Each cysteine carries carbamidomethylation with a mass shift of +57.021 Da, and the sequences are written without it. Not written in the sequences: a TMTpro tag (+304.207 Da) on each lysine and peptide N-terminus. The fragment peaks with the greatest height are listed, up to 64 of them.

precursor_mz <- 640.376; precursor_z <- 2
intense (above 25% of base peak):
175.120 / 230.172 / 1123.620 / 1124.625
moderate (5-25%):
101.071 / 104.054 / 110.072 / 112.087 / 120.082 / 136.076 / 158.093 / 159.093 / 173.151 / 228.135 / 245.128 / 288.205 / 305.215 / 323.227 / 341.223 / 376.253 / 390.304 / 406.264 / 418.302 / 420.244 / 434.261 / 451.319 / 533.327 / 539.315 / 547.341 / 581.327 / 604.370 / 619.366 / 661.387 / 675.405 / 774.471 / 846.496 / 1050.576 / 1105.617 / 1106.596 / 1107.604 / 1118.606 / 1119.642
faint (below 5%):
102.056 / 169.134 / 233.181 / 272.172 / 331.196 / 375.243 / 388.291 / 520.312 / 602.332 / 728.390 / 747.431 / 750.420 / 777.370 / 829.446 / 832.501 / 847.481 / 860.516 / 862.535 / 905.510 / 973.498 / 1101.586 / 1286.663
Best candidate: EVQLMLSR (near certain)
Calculated monoisotopic mass: 1278.7290 Da
Backbone bonds with an ion: 6 of 7
From protein: Membrane-associated phosphatidylinositol transfer protein 2 (Pitpnm2, Q6ZPQ6)
Residues: 248-255
Species: Mus musculus
Observed mass: 1278.737 Da
Stretches of unproven order: L6-S7
Peak assignments:
Q immonium: 101.071
E immonium: 102.056
M immonium: 104.054
R-NH3 immonium: 112.087
y1-NH3+: 158.093
y1+: 175.120
y2-NH3+: 245.128
tag ion: 305.215
a1+: 406.264
b1+: 434.261
b2+: 533.327
y5-NH3+: 602.332
y5+: 619.366
b3+: 661.387
y6+: 747.431
b4+: 774.471
y7-NH3+: 829.446
y7+: 846.496
b5+: 905.510
b7+: 1105.617

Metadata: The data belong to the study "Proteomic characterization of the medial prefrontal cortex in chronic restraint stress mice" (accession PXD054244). The sample was obtained from Mus musculus. Recorded for this sample: material: medial prefrontal cortex. The peptides come from proteins digested with trypsin. The measurements were made on Orbitrap Fusion Lumos.